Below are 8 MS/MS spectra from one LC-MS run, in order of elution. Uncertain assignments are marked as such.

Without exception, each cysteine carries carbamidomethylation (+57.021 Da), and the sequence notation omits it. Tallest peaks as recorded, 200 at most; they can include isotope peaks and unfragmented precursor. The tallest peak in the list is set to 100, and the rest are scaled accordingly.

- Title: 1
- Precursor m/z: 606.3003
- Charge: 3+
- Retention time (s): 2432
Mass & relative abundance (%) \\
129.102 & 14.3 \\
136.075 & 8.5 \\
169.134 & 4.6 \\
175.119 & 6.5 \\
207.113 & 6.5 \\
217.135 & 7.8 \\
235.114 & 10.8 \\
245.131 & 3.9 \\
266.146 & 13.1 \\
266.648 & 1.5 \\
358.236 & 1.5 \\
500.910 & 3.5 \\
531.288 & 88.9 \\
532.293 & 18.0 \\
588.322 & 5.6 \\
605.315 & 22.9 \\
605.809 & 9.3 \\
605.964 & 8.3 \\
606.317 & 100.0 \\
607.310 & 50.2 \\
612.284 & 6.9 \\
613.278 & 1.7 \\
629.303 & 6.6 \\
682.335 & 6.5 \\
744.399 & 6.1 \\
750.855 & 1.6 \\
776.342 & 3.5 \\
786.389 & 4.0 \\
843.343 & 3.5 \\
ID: no peptide assigned

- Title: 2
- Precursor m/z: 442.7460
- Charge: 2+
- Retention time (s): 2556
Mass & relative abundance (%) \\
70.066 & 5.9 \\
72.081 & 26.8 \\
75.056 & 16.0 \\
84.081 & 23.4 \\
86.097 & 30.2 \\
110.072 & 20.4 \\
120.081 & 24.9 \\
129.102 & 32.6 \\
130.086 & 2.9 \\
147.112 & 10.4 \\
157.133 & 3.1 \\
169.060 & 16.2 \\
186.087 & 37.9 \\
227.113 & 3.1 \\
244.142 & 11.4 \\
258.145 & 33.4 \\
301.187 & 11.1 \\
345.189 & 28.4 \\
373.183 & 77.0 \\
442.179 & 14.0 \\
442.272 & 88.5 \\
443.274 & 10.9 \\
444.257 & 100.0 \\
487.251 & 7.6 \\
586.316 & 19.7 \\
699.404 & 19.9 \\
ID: GQIVADGPK
ID confidence: strong
Modifications: none; Error: +1.3 ppm
Annotation:
147.11  y(1)+
301.19  y(3)+
487.25  y(5)+
586.32  y(6)+
699.40  y(7)+
186.09  b(2)+
129.10  y(1)-H2O+
130.09  y(1)-NH3+
169.06  b(2)-NH3+
70.07  imm P
72.08  imm V
84.08  imm K-NH3
86.10  imm L/I

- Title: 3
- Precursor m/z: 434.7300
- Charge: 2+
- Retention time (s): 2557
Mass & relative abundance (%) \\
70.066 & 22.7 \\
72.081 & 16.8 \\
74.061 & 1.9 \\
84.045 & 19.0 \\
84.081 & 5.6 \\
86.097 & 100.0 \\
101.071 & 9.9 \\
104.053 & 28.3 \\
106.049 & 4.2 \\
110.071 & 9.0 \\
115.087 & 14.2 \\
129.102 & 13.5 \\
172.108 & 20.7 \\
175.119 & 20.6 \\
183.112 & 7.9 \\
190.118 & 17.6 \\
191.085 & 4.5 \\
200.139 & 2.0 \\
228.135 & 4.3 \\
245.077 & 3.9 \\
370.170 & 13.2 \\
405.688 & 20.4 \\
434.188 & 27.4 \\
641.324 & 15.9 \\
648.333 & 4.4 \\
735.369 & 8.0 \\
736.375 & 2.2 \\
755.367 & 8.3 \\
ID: INTTYTR
ID confidence: weak
Annotation:
175.12  y(1)+
641.32  y(5)+
755.37  y(6)+
228.14  b(2)+
200.14  a(2)+
74.06  imm T
86.10  imm L/I

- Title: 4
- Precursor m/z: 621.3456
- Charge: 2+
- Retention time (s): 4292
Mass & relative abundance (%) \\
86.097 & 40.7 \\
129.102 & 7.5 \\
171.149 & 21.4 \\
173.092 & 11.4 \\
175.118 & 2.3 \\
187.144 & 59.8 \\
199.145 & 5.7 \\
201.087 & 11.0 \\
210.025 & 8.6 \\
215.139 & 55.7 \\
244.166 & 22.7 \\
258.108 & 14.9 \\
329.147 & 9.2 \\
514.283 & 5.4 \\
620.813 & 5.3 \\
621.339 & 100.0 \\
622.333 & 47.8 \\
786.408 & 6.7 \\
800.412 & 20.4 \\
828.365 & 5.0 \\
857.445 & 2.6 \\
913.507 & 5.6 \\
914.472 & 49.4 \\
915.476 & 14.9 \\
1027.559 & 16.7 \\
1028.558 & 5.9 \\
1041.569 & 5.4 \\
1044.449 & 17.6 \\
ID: TLIGASNVNQPK
ID confidence: strong
Modifications: none; Error: -0.7 ppm
Annotation:
244.17  y(2)+
786.41  y(7)+
857.45  y(8)+
914.47  y(9)+
1027.56  y(10)+
514.28  y(10)++
215.14  b(2)+
129.10  y(1)-H2O+
187.14  a(2)+
86.10  imm L/I
915.48  y(9)+ 13C
1028.56  y(10)+ 13C

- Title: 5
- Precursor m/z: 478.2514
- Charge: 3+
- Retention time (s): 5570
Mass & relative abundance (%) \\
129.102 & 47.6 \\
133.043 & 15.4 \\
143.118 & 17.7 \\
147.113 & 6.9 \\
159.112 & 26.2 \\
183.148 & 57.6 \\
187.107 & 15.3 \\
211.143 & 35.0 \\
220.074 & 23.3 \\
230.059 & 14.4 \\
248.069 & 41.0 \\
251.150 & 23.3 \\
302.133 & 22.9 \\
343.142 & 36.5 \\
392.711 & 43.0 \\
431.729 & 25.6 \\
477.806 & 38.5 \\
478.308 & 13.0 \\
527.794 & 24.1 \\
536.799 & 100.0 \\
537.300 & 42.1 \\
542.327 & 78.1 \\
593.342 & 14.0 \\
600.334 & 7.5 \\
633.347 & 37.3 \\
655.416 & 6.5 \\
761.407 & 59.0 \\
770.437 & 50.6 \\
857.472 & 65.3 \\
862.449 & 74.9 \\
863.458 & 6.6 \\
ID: CSLPLTGAGCIRK
ID confidence: very strong
Modifications: only the fixed ones; Error: -0.2 ppm
Annotation:
147.11  y(1)+
633.35  y(5)+
761.41  y(7)+
862.45  y(8)+
431.73  y(8)++
536.80  y(10)++
593.34  y(11)++
248.07  b(2)+
129.10  y(1)-H2O+
527.79  y(10)-H2O++
230.06  b(2)-H2O+
343.14  b(3)-H2O+
133.04  a(1)+
220.07  a(2)+
183.15  int(LP-CO)
211.14  int(LP)
537.30  y(10)++ 13C
863.46  y(8)+ 13C
Probably co-isolated: VSDLPQLGK, 2+, precursor 478.77. Ions: b(2)+ 187.11, b(3)+ 302.13, y(5)+ 542.33, y(6)+ 655.42, y(7)+ 770.44, y(8)+ 857.47

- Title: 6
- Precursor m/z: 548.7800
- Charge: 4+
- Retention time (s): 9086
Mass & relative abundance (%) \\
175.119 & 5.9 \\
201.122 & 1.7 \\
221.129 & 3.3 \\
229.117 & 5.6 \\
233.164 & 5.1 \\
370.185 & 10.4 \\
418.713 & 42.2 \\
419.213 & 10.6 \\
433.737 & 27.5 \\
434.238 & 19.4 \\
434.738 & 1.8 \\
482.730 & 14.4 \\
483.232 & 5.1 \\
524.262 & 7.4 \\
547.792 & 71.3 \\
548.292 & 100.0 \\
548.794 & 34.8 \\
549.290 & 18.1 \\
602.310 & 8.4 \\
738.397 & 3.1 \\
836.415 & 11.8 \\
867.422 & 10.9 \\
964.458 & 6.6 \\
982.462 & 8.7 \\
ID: no reliable match

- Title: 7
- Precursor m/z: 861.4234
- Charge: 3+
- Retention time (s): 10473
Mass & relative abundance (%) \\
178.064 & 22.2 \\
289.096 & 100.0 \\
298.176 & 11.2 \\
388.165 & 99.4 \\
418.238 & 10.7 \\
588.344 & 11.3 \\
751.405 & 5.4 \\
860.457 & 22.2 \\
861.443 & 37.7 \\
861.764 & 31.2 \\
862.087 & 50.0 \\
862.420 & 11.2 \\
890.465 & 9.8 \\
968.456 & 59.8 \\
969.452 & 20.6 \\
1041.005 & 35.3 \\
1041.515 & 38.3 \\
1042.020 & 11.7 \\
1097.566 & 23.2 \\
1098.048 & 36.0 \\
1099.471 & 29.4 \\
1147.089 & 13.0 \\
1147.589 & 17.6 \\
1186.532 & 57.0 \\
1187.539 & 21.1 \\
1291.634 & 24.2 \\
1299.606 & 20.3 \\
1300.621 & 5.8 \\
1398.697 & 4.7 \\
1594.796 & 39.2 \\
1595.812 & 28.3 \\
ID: CQVLGENGKPVTLSMGCYGIGVSR
ID confidence: moderate
Alternative assignments: CQVLGENGKPVTLAM[+15.9949]GCYGIGVSR (very weak)
Annotation (first sequence):
418.24  y(4)+
588.34  y(6)+
751.41  y(7)+
968.46  y(9)+
1186.53  y(11)+
1299.61  y(12)+
1098.05  y(21)++
289.10  b(2)+
388.17  b(3)+
1291.63  precursor++
298.18  int(PVT)
969.45  y(9)+ 13C
1187.54  y(11)+ 13C

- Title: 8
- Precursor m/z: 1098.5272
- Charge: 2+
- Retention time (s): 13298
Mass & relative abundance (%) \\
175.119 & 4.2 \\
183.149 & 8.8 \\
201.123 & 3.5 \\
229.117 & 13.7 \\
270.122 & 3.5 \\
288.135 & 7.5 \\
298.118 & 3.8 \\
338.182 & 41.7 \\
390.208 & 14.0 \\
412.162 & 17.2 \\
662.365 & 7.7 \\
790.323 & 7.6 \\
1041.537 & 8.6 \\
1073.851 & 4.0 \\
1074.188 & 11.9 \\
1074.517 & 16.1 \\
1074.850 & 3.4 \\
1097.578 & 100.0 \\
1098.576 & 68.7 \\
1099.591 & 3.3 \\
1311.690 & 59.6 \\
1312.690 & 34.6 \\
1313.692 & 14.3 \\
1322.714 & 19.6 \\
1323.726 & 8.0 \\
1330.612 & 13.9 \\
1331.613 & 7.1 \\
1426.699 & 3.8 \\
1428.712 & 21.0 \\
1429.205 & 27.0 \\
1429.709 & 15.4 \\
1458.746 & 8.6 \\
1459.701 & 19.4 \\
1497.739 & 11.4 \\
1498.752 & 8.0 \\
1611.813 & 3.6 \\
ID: ALNYFEQASLQGHAEAQYR
ID confidence: weak
Annotation:
175.12  y(1)+
338.18  y(2)+
1459.70  b(13)+

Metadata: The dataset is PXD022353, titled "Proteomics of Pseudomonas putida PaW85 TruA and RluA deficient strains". In terms of species, the sample is from Pseudomonas putida KT2440. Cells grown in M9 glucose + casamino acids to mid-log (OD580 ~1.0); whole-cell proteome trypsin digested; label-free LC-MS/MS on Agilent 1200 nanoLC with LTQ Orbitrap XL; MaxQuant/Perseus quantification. Sample details: strain: PaW85 (KT2440 isogenic); material: whole cells; genotype: truA deletion; medium: M9 glucose + casamino acids; time: mid-log phase. Protein digestion was performed with trypsin. Measurements were performed with LTQ Orbitrap XL as the instrument.